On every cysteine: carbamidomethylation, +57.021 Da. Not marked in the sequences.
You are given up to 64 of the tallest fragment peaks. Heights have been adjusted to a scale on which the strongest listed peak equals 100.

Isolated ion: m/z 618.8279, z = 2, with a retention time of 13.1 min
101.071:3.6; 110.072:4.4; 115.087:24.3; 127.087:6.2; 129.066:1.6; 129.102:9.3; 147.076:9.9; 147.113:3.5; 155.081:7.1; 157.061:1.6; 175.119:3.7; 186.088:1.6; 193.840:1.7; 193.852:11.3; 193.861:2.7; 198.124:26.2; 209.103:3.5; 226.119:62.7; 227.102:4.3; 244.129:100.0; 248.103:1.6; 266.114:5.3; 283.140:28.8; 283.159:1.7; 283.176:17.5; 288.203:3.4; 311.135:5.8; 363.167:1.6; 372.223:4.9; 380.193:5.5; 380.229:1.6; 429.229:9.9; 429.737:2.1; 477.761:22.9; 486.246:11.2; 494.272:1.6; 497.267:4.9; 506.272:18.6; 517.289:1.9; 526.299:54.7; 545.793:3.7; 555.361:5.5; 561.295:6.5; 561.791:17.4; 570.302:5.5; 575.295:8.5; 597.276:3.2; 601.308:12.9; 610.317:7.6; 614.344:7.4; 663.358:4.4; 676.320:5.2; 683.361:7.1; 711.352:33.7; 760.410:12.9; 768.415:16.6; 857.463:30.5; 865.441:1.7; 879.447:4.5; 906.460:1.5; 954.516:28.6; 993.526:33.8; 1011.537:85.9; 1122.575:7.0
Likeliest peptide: PQGPPPHPGKPQ
Confidence in the match: 99%
Formula: C56H85N17O15; Theoretical neutral mass: 1235.6411 Da; Bonds covered: 10 of 11; Organism: Homo sapiens; Order not fixed by the main ion series: P8-G9
What each peak is: imm. Q = 101.071, imm. H = 110.072, int GP-CO = 127.087, y_1-H2O = 129.066, y_1 = 147.076, int GP = 155.081, int QG = 186.088, a_2 = 198.124, b_2 = 226.119, y_2-NH3 = 227.102, y_2 = 244.129, b_3-NH3 = 266.114, b_3 = 283.140, int PGK = 283.176, b_4-NH3 = 363.167, y_3 = 372.223, b_4 = 380.193, int PGKP = 380.229, y_9++ = 477.761, int PPHPG = 486.246, b_10++ = 497.267, y_10++ = 506.272, int PHPGK = 517.289, y_5 = 526.299, b_11++ = 545.793, y_11-NH3++ = 561.791, y_11++ = 570.302, prec-NH3++ = 610.317, int PPHPGK = 614.344, y_6 = 663.358, a_7 = 683.361, b_7 = 711.352, y_7 = 760.410, y_8 = 857.463, y_9 = 954.516, b_10 = 993.526, y_10 = 1011.537, y_11-NH3 = 1122.575

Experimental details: The biological material was derived from Homo sapiens. Ions fragmented via HCD.